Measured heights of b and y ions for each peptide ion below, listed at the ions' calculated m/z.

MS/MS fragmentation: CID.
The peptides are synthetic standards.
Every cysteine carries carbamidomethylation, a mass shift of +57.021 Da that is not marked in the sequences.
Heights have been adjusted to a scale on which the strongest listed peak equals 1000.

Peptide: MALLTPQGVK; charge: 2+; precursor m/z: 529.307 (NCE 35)
• 203.085 231 <b2>
• 246.181 7 <y2>
• 264.661 1 <y5^2>
• 303.203 57 <y3>
• 315.184 5 <y6^2>
• 316.169 503 <b3>
• 428.269 185 <y8^2>
• 429.253 388 <b4>
• 431.261 12 <y4>
• 463.787 40 <y9^2>
• 627.353 3 <b6>
• 629.362 1000 <y6>
• 742.446 717 <y7>
• 755.412 24 <b7>
• 812.433 5 <b8>
• 855.530 573 <y8>
• 911.502 84 <b9>
• 926.567 104 <y9>

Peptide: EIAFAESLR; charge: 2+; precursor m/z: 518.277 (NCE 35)
• 175.119 100 <y1>
• 243.134 70 <b2>
• 252.642 1 <y4^2>
• 288.161 87 <y5^2>
• 288.203 87 <y2>
• 314.171 31 <b3>
• 361.695 83 <y6^2>
• 375.235 273 <y3>
• 453.756 6 <y8^2>
• 461.239 42 <b4>
• 504.278 407 <y4>
• 532.277 21 <b5>
• 575.315 1000 <y5>
• 661.319 29 <b6>
• 722.383 250 <y6>
• 748.351 21 <b7>
• 793.420 340 <y7>
• 861.435 47 <b8>
• 906.504 1 <y8>

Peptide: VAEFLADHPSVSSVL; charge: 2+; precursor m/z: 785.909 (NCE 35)
• 231.170 18 <y2>
• 300.155 44 <b3>
• 318.202 15 <y3>
• 405.234 61 <y4>
• 413.227 22 <y8^2>
• 442.219 15 <b8^2>
• 447.224 72 <b4>
• 504.303 47 <y5>
• 506.259 10 <y10^2>
• 534.261 14 <b10^2>
• 560.308 158 <b5>
• 562.801 23 <y11^2>
• 583.796 104 <b11^2>
• 591.335 27 <y6>
• 627.312 194 <b12^2>
• 631.345 117 <b6>
• 636.335 99 <y12^2>
• 670.828 356 <b13^2>
• 688.388 199 <y7>
• 700.856 132 <y13^2>
• 720.362 1000 <b14^2>
• 736.375 37 <y14^2>
• 746.372 163 <b7>
• 825.446 97 <y8>
• 883.431 122 <b8>
• 940.473 219 <y9>
• 980.484 20 <b9>
• 1011.511 340 <y10>
• 1067.516 147 <b10>
• 1124.595 117 <y11>
• 1166.584 364 <b11>
• 1253.616 120 <b12>
• 1271.663 76 <y12>
• 1340.648 246 <b13>
• 1400.706 12 <y13>
• 1439.717 19 <b14>

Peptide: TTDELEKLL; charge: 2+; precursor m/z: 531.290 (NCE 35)
• 203.103 251 <b2>
• 245.186 306 <y2>
• 308.207 5 <y5^2>
• 318.130 122 <b3>
• 373.281 430 <y3>
• 409.201 151 <b7^2>
• 430.242 83 <y7^2>
• 447.172 320 <b4>
• 465.743 737 <b8^2>
• 480.766 78 <y8^2>
• 502.324 1000 <y4>
• 560.256 188 <b5>
• 615.408 340 <y5>
• 689.299 303 <b6>
• 744.450 169 <y6>
• 817.394 438 <b7>
• 859.477 858 <y7>
• 930.478 643 <b8>
• 960.525 15 <y8>

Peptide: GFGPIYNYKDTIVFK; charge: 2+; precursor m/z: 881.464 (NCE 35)
• 262.119 3 <b3>
• 294.181 122 <y2>
• 359.171 8 <b4>
• 393.250 105 <y3>
• 472.255 48 <b5>
• 506.334 33 <y4>
• 507.287 11 <y8^2>
• 564.308 11 <y9^2>
• 578.277 9 <b10^2>
• 607.381 274 <y5>
• 628.801 14 <b11^2>
• 635.319 50 <b6>
• 645.840 63 <y10^2>
• 685.343 25 <b12^2>
• 702.382 22 <y11^2>
• 722.408 109 <y6>
• 734.877 21 <b13^2>
• 749.362 21 <b7>
• 750.909 476 <y12^2>
• 779.419 1000 <y13^2>
• 808.411 22 <b14^2>
• 850.503 144 <y7>
• 852.953 38 <y14^2>
• 912.425 29 <b8>
• 1013.567 171 <y8>
• 1040.520 26 <b9>
• 1127.609 348 <y9>
• 1155.547 162 <b10>
• 1256.595 34 <b11>
• 1290.673 326 <y10>
• 1369.679 117 <b12>
• 1403.757 24 <y11>
• 1468.747 205 <b13>
• 1500.810 20 <y12>
• 1557.831 12 <y13>
• 1615.816 51 <b14>

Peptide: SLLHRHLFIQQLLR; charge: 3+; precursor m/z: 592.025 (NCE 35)
• 175.119 42 <y1>
• 201.123 68 <b2>
• 201.147 68 <y3^2>
• 226.137 11 <b4^2>
• 265.176 3 <y4^2>
• 288.203 55 <y2>
• 304.187 5 <b5^2>
• 314.207 34 <b3>
• 329.206 44 <y5^2>
• 372.717 137 <b6^2>
• 385.748 35 <y6^2>
• 401.287 87 <y3>
• 429.259 444 <b7^2>
• 451.266 59 <b4>
• 459.282 67 <y7^2>
• 502.793 671 <b8^2>
• 529.346 205 <y4>
• 559.335 354 <b9^2>
• 584.353 83 <y9^2>
• 607.367 73 <b5>
• 623.364 202 <b10^2>
• 657.404 509 <y5>
• 662.404 323 <y10^2>
• 687.394 121 <b11^2>
• 730.933 1000 <y11^2>
• 744.426 467 <b6>
• 770.488 509 <y6>
• 787.476 887 <y12^2>
• 800.478 144 <b13^2>
• 857.510 61 <b7>
• 917.557 500 <y7>
• 1004.579 42 <b8>
• 1030.641 55 <y8>
• 1117.663 34 <b9>
• 1167.700 16 <y9>
• 1323.801 1 <y10>

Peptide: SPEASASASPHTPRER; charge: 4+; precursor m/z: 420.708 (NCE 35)
• 154.092 4 <y3^3>
• 175.119 29 <y1>
• 185.092 189 <b2>
• 186.443 14 <y4^3>
• 265.812 44 <y6^3>
• 279.161 14 <y4^2>
• 298.163 350 <y7^3>
• 304.162 35 <y2>
• 314.135 117 <b3>
• 327.174 228 <y8^3>
• 329.685 59 <y5^2>
• 350.853 164 <y9^3>
• 379.863 433 <y10^3>
• 385.172 95 <b4>
• 398.215 97 <y6^2>
• 403.543 247 <y11^3>
• 432.553 151 <y12^3>
• 446.741 1000 <y7^2>
• 456.232 330 <y13^3>
• 459.557 8 <b14^3>
• 460.263 13 <y3>
• 472.204 46 <b5>
• 490.257 704 <y8^2>
• 499.246 278 <y14^3>
• 511.731 28 <b11^2>
• 525.776 625 <y9^2>
• 531.597 219 <y15^3>
• 543.241 91 <b6>
• 562.254 15 <b12^2>
• 569.292 565 <y10^2>
• 604.810 87 <y11^2>
• 630.273 43 <b7>
• 648.326 132 <y12^2>
• 658.363 12 <y5>
• 701.310 120 <b8>
• 753.353 6 <b15^2>
• 788.342 4 <b9>
• 885.395 3 <b10>